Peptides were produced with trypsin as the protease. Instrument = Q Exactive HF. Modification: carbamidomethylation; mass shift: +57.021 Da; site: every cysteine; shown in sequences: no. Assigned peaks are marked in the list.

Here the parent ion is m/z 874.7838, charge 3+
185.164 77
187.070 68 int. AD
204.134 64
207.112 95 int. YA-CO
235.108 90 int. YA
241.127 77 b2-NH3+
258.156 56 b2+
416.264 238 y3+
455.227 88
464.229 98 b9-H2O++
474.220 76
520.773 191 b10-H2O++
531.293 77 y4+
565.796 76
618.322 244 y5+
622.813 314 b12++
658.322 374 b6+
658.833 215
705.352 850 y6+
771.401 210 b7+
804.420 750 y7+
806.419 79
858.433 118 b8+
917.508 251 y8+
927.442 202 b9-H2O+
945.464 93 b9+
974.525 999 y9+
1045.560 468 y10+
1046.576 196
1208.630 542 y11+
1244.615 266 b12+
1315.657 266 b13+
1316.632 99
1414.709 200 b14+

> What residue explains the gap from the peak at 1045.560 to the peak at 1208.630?
The match is tyrosine (Y): gap 163.070, residue mass 163.063.

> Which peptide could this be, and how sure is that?
TRPSDTLSSIADAVYAGLVSSDQLR [high]

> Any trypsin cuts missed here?
Zero.

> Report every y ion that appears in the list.
y3, y4, y5, y6, y7, y8, y9, y10 and y11.

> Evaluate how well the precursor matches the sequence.
0.0 ppm, based on a calculated m/z of 874.7838.

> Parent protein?
LysM domain-containing protein (LOC100777292, I1KA91), residues 111 to 135 (shared; other genes: 1).